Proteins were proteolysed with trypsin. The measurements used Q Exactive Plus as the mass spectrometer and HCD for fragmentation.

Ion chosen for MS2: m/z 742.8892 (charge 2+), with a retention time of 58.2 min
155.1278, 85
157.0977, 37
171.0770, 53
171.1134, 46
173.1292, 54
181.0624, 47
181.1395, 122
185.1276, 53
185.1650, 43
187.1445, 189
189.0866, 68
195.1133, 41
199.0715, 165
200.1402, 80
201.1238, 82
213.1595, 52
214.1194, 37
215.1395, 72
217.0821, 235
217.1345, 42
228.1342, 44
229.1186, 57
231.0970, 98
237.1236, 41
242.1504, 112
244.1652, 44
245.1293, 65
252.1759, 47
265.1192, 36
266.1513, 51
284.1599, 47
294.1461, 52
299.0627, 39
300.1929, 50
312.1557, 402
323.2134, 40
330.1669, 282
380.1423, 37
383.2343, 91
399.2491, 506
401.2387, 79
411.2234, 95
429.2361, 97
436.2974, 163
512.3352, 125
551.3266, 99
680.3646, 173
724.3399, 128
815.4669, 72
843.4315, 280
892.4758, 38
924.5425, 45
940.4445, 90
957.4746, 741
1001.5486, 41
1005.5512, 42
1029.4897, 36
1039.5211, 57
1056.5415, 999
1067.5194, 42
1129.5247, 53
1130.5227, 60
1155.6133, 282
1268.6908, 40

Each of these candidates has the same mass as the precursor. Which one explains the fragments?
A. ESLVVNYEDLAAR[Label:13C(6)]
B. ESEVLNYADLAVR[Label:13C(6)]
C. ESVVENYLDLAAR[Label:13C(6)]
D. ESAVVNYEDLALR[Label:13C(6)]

A = ESLVVNYEDLAAR[Label:13C(6)]. A count of matched b and y ions gives 14 for A, 3 for B, 7 for C and 3 for D.

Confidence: 0.99
Fragment assignments: 1056.54 y9, 957.47 y8, 312.16 b3-18, 330.17 b3, 1155.61 y10, 843.43 y7, 217.08 b2, 680.36 y6, 199.07 b2-18, 436.30 y4, 181.14 y1, 551.33 y5, 429.24 b4, 411.22 b4-18, 940.44 y8-17, 201.12 SL internal, 401.24 a4, 189.09 a2, 1039.52 y9-17, 229.12 DL internal, 173.13 SL-28 internal, 185.13 LA internal, 213.16 LV internal, 300.19 SLV internal, 252.18 y2, 185.17 LV-28 internal, 1268.69 y11, 323.21 y3, 214.12 VN internal